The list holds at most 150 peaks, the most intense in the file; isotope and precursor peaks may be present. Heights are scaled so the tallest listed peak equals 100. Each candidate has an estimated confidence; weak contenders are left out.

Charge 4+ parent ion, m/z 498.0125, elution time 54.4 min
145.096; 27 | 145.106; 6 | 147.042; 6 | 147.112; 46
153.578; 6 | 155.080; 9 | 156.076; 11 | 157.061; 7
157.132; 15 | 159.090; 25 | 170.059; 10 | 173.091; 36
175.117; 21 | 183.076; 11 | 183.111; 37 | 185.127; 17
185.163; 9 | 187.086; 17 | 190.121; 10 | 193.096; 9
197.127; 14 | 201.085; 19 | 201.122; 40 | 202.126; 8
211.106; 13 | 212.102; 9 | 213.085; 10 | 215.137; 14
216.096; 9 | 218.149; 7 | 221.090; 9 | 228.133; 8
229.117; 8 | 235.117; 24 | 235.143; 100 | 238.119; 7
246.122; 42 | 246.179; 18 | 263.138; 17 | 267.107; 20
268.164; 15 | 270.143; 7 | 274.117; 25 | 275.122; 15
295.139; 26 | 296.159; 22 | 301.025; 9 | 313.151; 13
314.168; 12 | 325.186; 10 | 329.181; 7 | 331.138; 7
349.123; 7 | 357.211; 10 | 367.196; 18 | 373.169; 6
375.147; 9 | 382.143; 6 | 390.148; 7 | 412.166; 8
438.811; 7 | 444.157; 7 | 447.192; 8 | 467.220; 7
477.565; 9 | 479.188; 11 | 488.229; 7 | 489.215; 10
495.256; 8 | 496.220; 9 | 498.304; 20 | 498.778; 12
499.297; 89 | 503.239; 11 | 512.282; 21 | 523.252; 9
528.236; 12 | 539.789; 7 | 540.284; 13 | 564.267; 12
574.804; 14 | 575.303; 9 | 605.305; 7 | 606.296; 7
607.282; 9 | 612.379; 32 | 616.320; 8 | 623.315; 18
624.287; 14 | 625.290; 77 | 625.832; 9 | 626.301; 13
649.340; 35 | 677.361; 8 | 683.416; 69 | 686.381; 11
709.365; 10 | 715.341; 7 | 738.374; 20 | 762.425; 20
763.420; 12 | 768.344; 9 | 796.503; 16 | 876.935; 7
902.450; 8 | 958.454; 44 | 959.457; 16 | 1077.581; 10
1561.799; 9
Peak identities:
147.11,y1
649.34,y5
512.28,y4
762.43,y6
623.32,b7-H2O
246.18,y2
574.80,y10++
211.11,b2-NH3
357.21,y3-H2O
575.30,y10++ isotope
523.25,b6-NH3
228.13,b2
616.32,y11-H2O++
495.26,y4-NH3
329.18,b3
Ranked matches:
- INTPGGTVTASDIIHHEVK (confidence 99%)
Elemental formula: C86H141N25O29
Calculated mass: 1988.0327 Da
Mass error: -5.9 ppm
Backbone bonds with an ion: 8 of 18
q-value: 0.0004
Taxon: Nitrospira moscoviensis
Neutral mass: 1988.021 Da
Further peaks fit a co-eluting peptide: EAIALPNIR (2+, m/z 498.79): y1 175.12, b2 201.09, b3 314.17, y4 499.30, y5 612.38, y6 683.42, y7 796.50

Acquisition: The sample comes from Nitrospira moscoviensis. Sample conditions: run type: fraction series; strain: M-1; genome: NZ_CP011801.1; material: cells; medium: NOB mineral salts medium with nitrite; setting: membrane bioreactor, steady state; extract: soluble protein fraction, high pH reversed-phase fractionated; fraction: high pH fraction 4. Proteins were digested with trypsin. The mass spectrometer used for acquisition was Q Exactive.